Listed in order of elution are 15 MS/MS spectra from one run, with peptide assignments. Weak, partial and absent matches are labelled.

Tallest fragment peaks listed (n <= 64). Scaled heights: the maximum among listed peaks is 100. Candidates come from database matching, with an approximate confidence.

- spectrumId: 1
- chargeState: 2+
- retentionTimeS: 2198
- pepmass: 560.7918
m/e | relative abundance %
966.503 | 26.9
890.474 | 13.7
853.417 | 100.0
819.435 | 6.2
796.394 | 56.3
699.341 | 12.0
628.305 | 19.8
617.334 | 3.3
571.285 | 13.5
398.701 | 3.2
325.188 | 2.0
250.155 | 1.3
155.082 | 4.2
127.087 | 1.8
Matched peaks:
m/z 571.29: y5
m/z 628.31: y6
m/z 699.34: y7
m/z 796.39: y8
m/z 398.70: y8^2+
m/z 853.42: y9
m/z 966.50: y10
m/z 155.08: b2
m/z 325.19: b4
m/z 250.16: b3-H2O
m/z 127.09: a2
Peptide: GPIGPAGPP[+15.9949]GER (prob. 70%)

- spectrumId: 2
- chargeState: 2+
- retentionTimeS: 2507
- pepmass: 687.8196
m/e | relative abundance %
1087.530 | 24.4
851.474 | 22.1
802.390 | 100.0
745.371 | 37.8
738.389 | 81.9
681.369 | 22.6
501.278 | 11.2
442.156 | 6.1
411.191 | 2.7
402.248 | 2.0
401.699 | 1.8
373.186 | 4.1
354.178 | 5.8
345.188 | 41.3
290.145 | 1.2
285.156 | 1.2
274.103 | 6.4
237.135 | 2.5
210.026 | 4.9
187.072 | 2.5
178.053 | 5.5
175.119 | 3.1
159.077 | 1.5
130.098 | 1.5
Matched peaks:
m/z 175.12: y1
m/z 345.19: y3
m/z 501.28: y5
m/z 745.37: y7
m/z 373.19: y7^2+
m/z 802.39: y8
m/z 401.70: y8^2+
m/z 1087.53: y11
m/z 187.07: b2
m/z 681.37: y7-CH4SO
m/z 738.39: y8-CH4SO
m/z 851.47: y9-CH4SO
m/z 442.16: b5-H2O
m/z 159.08: a2
m/z 274.10: internal TGD
Peptide: GETGDLGPM[+15.9949]GVP[+15.9949]GR (prob. 50%); else GETGDLGP[+15.9949]MGVP[+15.9949]GR (prob. 25%)
The site of the modification is ambiguous.

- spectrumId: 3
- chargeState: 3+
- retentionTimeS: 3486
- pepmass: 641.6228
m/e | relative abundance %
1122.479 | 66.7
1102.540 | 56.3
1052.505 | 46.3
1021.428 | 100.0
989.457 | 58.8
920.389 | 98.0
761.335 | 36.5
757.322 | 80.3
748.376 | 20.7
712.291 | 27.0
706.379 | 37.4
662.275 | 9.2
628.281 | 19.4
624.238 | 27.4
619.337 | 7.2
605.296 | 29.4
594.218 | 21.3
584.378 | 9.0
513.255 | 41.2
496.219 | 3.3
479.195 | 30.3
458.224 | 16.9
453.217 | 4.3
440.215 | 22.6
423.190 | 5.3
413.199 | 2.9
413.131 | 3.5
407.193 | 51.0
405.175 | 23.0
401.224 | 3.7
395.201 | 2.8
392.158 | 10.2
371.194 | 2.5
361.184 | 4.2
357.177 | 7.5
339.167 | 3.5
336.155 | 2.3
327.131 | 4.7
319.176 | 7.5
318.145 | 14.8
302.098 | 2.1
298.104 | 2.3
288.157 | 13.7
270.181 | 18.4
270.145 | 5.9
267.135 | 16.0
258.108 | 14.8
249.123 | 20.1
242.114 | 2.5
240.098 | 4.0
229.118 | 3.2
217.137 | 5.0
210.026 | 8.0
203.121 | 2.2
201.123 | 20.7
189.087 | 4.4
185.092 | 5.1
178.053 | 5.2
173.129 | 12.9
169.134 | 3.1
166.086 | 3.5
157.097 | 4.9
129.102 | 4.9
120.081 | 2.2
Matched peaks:
m/z 319.18: y3
m/z 513.26: y5
m/z 628.28: y6
m/z 757.32: y7
m/z 920.39: y8
m/z 1021.43: y9
m/z 1122.48: y10
m/z 712.29: y13^2+
m/z 157.10: b2
m/z 270.18: b3
m/z 401.22: b4
m/z 496.22: y5-NH3
m/z 129.10: a2
m/z 302.10: internal GN[+0.9840]E
Peptide: GVLMVGN[+0.9840]ETTYEDGHGSR (prob. 90%)
Precursor error: -0.5 ppm
Cleavages seen: 11 of 17
Protein's organism: Homo sapiens

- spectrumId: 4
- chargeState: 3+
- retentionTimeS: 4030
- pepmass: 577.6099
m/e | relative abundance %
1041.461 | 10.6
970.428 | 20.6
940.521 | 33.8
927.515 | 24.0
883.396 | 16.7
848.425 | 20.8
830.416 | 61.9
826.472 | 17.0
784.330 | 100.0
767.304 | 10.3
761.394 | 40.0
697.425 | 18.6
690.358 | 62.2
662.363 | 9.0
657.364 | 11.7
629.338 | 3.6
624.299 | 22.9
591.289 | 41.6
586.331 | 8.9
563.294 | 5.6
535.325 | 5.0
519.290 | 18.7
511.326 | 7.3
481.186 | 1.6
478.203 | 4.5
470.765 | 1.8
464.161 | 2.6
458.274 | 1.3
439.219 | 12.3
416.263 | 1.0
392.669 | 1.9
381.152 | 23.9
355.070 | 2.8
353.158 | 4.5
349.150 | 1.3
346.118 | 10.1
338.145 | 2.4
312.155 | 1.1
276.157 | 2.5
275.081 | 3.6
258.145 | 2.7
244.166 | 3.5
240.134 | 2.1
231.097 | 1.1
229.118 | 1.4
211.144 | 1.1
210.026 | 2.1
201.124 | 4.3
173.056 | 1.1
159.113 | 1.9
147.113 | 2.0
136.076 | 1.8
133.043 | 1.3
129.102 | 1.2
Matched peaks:
m/z 147.11: y1
m/z 276.16: y2
m/z 439.22: y3
m/z 624.30: y5
m/z 784.33: y6
m/z 392.67: y6^2+
m/z 883.40: y7
m/z 970.43: y8
m/z 1041.46: y9
m/z 173.06: b1
m/z 381.15: b3
m/z 478.20: b4
m/z 591.29: b5
m/z 690.36: b6
m/z 761.39: b7
m/z 848.43: b8
m/z 129.10: y1-H2O
m/z 258.15: y2-H2O
m/z 767.30: y6-NH3
m/z 830.42: b8-H2O
m/z 353.16: a3
m/z 563.29: a5
m/z 662.36: a6
m/z 211.14: internal PL
m/z 275.08: internal C[+57.0215]N
m/z 346.12: internal C[+57.0215]NA
m/z 349.15: internal NAY
m/z 133.04: C(cam) immonium
m/z 136.08: Y immonium
Peptide: [+43.0058]-EAHPLVASVC[+57.0215]NAYEK (prob. 90%)
Precursor error: -0.9 ppm
Cleavages seen: 12 of 14
Protein's organism: Homo sapiens

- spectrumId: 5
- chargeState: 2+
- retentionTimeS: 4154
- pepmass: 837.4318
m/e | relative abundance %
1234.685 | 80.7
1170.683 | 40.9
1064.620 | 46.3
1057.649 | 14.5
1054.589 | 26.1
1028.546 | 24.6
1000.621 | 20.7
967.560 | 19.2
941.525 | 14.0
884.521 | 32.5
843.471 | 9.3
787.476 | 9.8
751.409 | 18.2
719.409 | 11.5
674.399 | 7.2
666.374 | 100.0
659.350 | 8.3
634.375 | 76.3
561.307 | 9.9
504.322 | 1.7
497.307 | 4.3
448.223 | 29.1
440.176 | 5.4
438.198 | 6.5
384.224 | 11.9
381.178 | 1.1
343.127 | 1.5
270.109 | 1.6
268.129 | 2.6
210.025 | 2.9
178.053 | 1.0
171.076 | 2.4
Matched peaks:
m/z 448.22: y4
m/z 561.31: y5
m/z 674.40: y6
m/z 967.56: y9
m/z 1064.62: y10
m/z 1234.69: y12
m/z 666.37: y13^2+
m/z 751.41: y15^2+
m/z 343.13: b4
m/z 440.18: b5
m/z 171.08: internal P[+15.9949]G
m/z 268.13: internal P[+15.9949]GP
m/z 381.18: internal P[+15.9949]GPP[+15.9949]
m/z 438.20: internal P[+15.9949]GPP[+15.9949]G
m/z 504.32: internal PPPVI
Peptide: GDP[+15.9949]GPP[+15.9949]GPPPVILP[+15.9949]GMK (prob. 65%); else GDP[+15.9949]GPP[+15.9949]GPPPVILPGM[+15.9949]K (prob. 10%)
The site of the modification is ambiguous.

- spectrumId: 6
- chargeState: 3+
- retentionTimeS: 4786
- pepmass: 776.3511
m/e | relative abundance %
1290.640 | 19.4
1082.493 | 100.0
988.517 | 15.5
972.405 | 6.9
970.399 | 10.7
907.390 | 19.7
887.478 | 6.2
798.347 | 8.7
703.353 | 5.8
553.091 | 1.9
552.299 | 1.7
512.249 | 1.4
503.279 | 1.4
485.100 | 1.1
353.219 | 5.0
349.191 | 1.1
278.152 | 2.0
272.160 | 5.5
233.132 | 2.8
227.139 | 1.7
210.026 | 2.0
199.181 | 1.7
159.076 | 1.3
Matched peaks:
m/z 278.15: y2
m/z 349.19: y3
m/z 798.35: y7
m/z 970.40: y9
m/z 907.39: y16^2+
m/z 159.08: b2
m/z 272.16: b3
Peptide: SALLEFAC[+57.0215]THNLGN[+0.9840]C[+57.0215]STTAMK (prob. 80%)

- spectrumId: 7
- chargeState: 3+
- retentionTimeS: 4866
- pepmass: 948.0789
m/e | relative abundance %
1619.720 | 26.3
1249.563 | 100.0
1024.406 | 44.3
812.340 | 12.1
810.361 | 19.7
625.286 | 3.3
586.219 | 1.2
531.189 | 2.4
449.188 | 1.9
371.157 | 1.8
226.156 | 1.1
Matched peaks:
m/z 449.19: y3
m/z 812.34: y6
m/z 1024.41: y8
m/z 1249.56: y10
m/z 625.29: y10^2+
m/z 1619.72: y14
m/z 810.36: y14^2+
m/z 226.16: internal PK
m/z 371.16: internal PASD
Peptide: EGIC[+57.0215]NGFTALC[+57.0215]PASDPKPN[+0.9840]FTDC[+57.0215]NR (prob. 60%)

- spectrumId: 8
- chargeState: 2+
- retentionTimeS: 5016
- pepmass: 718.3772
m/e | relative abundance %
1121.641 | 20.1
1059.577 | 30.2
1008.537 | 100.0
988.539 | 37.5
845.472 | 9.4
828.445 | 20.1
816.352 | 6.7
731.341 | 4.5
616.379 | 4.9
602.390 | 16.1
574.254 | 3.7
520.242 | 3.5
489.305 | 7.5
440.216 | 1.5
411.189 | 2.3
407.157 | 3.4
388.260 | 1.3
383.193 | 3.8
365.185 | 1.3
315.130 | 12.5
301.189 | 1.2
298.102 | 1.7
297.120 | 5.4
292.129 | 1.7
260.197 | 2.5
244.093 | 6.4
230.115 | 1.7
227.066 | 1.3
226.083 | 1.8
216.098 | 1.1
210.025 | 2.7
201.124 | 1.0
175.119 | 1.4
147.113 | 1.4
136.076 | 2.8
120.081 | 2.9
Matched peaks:
m/z 147.11: y1
m/z 260.20: y2
m/z 388.26: y3
m/z 489.31: y4
m/z 602.39: y5
m/z 845.47: y7
m/z 1008.54: y8
m/z 244.09: b2
m/z 315.13: b3
m/z 828.45: y7-NH3
m/z 226.08: b2-H2O
m/z 227.07: b2-NH3
m/z 297.12: b3-H2O
m/z 298.10: b3-NH3
m/z 411.19: b4-NH3
m/z 574.25: b5-NH3
m/z 816.35: b7-H2O
m/z 216.10: a2
m/z 230.12: internal TQ
m/z 292.13: internal YQ
m/z 407.16: internal YQN[+0.9840]
m/z 520.24: internal IYQN[+0.9840]
m/z 136.08: Y immonium
Peptide: QDAIYQN[+0.9840]LTQLK (prob. 95%)
Precursor error: +3.1 ppm
Cleavages seen: 9 of 11

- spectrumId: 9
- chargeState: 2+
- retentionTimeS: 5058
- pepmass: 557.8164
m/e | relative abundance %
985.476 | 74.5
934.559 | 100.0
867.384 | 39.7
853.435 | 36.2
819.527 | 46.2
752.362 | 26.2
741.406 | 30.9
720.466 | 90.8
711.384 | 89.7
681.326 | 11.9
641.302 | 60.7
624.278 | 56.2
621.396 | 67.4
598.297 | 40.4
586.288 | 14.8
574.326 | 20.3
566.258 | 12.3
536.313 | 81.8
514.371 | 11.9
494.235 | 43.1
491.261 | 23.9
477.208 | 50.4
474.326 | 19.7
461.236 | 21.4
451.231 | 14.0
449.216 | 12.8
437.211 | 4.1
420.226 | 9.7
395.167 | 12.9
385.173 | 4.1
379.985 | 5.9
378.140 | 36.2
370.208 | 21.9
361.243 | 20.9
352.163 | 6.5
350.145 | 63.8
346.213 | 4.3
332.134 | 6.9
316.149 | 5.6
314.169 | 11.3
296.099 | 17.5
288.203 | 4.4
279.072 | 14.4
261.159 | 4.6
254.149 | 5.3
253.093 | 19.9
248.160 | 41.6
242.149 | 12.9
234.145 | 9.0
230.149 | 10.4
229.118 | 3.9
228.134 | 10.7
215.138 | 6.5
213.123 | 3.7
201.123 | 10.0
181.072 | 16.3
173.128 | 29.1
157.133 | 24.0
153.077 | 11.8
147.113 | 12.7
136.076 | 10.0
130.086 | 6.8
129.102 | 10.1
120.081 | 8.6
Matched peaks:
m/z 147.11: y1
m/z 248.16: y2
m/z 361.24: y3
m/z 474.33: y4
m/z 621.40: y5
m/z 720.47: y6
m/z 819.53: y7
m/z 934.56: y8
m/z 181.07: b1
m/z 296.10: b2
m/z 395.17: b3
m/z 494.24: b4
m/z 641.30: b5
m/z 129.10: y1-H2O
m/z 130.09: y1-NH3
m/z 230.15: y2-H2O
m/z 153.08: a1
m/z 314.17: internal DVV
m/z 346.21: internal VVF
m/z 461.24: internal DVVF
m/z 120.08: F immonium
Peptide: [+43.0058]-HDVVFLITK (prob. 90%)
Precursor error: +0.0 ppm
Cleavages seen: 8 of 8
Protein's organism: Homo sapiens

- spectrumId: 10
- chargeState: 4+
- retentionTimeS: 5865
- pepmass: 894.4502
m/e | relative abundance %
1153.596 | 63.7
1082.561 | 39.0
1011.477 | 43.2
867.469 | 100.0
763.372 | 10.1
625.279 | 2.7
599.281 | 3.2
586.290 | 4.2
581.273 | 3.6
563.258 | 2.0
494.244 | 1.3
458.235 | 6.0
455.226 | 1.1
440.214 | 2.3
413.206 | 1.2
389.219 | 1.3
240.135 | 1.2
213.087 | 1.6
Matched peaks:
m/z 458.24: y4
m/z 586.29: y5
m/z 867.47: y8
m/z 1082.56: y10
m/z 1153.60: y11
m/z 455.23: b5
m/z 599.28: b7
m/z 1011.48: b11
m/z 581.27: b7-H2O
m/z 213.09: internal DP
m/z 413.21: internal PLSD
m/z 440.21: internal PDVQ
Peptide: TAGPQGSPLSDPDVQITGNNIM[+15.9949]LVASQPALQGPER (prob. 35%); else TAGPQGSPLSDP[+15.9949]DVQITGNNIMLVASQPALQGPER (prob. 20%)
The site of the modification is ambiguous.

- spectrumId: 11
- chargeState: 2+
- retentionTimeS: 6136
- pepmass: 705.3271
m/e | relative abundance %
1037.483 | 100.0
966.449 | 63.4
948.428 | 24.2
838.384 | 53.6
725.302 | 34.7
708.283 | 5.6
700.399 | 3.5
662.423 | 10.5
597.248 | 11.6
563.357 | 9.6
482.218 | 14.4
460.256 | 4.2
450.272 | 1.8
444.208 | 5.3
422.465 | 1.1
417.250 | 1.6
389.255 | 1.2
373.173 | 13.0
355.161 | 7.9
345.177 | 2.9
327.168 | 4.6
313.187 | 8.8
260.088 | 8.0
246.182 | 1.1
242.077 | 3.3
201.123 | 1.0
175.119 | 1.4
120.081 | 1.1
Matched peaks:
m/z 175.12: y1
m/z 482.22: y3
m/z 597.25: y4
m/z 725.30: y5
m/z 838.38: y6
m/z 966.45: y7
m/z 1037.48: y8
m/z 260.09: b2
m/z 373.17: b3
m/z 444.21: b4
m/z 708.28: y5-NH3
m/z 948.43: y7-H2O
m/z 242.08: b2-H2O
m/z 355.16: b3-H2O
m/z 345.18: a3
m/z 313.19: internal LAQ
m/z 120.08: F immonium
Peptide: [+43.0058]-DTLAQLQDC[+57.0215]FR (prob. 85%)
Precursor error: -0.6 ppm
Cleavages seen: 8 of 10
Protein's organism: Homo sapiens

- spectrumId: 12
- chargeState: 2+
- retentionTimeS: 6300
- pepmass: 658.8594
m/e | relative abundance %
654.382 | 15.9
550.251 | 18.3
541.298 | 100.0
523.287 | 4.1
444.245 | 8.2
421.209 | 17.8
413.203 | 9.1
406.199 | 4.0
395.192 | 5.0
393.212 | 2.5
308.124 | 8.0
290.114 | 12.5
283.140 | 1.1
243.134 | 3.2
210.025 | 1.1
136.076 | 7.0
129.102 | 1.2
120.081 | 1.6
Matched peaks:
m/z 444.25: y4
m/z 541.30: y5
m/z 654.38: y6
m/z 308.12: b2
m/z 421.21: b3
m/z 550.25: b4
m/z 129.10: y1-H2O
m/z 523.29: y5-H2O
m/z 290.11: b2-H2O
m/z 393.21: a3
m/z 243.13: internal IE
m/z 395.19: internal PPAE
m/z 406.20: internal YIE
m/z 136.08: Y immonium
Peptide: [+43.0058]-TYIELLPPAEK (prob. 90%)
Precursor error: +1.4 ppm
Cleavages seen: 6 of 10
Protein's organism: Homo sapiens

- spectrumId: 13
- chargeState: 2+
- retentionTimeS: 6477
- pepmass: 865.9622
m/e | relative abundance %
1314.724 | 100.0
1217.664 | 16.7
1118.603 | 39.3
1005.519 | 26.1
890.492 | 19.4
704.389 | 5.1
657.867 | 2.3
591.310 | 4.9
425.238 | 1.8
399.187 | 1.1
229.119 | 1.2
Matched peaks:
m/z 591.31: y5
m/z 704.39: y6
m/z 890.49: y8
m/z 1005.52: y9
m/z 1118.60: y10
m/z 1217.66: y11
m/z 1314.72: y12
m/z 657.87: y12^2+
m/z 229.12: b2
m/z 399.19: b4-H2O
m/z 425.24: internal PVLD
Peptide: LDSTPVLDSVLSESLR (prob. 99%)
Precursor error: +0.0 ppm
Cleavages seen: 8 of 15
Protein's organism: Homo sapiens
Cleavage: one end was not made by the enzyme

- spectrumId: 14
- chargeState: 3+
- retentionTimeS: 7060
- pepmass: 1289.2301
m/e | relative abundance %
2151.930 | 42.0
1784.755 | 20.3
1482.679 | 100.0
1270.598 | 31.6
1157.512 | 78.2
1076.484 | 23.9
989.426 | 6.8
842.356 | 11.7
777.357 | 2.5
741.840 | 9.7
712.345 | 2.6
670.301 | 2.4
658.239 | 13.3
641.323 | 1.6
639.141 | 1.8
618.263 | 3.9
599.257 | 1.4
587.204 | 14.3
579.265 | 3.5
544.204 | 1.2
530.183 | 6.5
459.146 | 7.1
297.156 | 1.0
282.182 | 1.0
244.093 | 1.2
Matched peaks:
m/z 618.26: y6
m/z 842.36: y8
m/z 989.43: y9
m/z 1157.51: y11
m/z 579.27: y11^2+
m/z 1270.60: y12
m/z 1482.68: y14
m/z 741.84: y14^2+
m/z 777.36: y15^2+
m/z 1784.76: y17
m/z 2151.93: y21
m/z 1076.48: y21^2+
m/z 459.15: b4
m/z 530.18: b5
m/z 587.20: b6
m/z 658.24: b7
m/z 244.09: internal DQ
m/z 282.18: internal PLA
m/z 297.16: internal PQA
m/z 599.26: internal PQAAAC[+57.0215]
m/z 641.32: internal PDLPAF
Peptide: [+43.0058]-GDQDAGAC[+57.0215]EVNPLAC[+57.0215]LPQAAAC[+57.0215]APDLPAFSHGGFSHN (prob. 40%)

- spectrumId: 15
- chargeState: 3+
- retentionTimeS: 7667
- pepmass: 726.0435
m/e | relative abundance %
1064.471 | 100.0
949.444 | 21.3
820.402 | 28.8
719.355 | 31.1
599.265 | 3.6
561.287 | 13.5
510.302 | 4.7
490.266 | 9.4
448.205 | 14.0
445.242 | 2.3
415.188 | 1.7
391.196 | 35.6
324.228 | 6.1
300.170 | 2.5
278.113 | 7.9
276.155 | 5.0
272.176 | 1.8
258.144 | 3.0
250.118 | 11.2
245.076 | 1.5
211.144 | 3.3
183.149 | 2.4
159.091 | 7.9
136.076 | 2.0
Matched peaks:
m/z 276.16: y2
m/z 448.21: y4
m/z 561.29: y5
m/z 719.36: y7
m/z 820.40: y8
m/z 949.44: y9
m/z 1064.47: y10
m/z 278.11: b2
m/z 391.20: b3
m/z 490.27: b4
m/z 258.14: y2-H2O
m/z 250.12: a2
m/z 183.15: internal PI-CO
m/z 211.14: internal PI
m/z 245.08: internal N[+0.9840]E
m/z 272.18: internal LW-CO
m/z 300.17: internal LW
m/z 324.23: internal PIL
m/z 510.30: internal PILW
m/z 136.08: Y immonium
m/z 159.09: W immonium
Peptide: NYIVPILWLN[+0.9840]ETGTIGDEK (prob. 90%)
Precursor error: -0.6 ppm
Cleavages seen: 10 of 18
Protein's organism: Homo sapiens

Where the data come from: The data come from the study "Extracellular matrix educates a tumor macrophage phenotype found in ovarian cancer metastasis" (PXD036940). Sample organism: Homo sapiens. Experimental condition: clinical group: ovarian cancer metastasis; extract: ECM enrichment, urea solubilization, trypsin digest. Protease: trypsin. Acquisition was done on Q Exactive.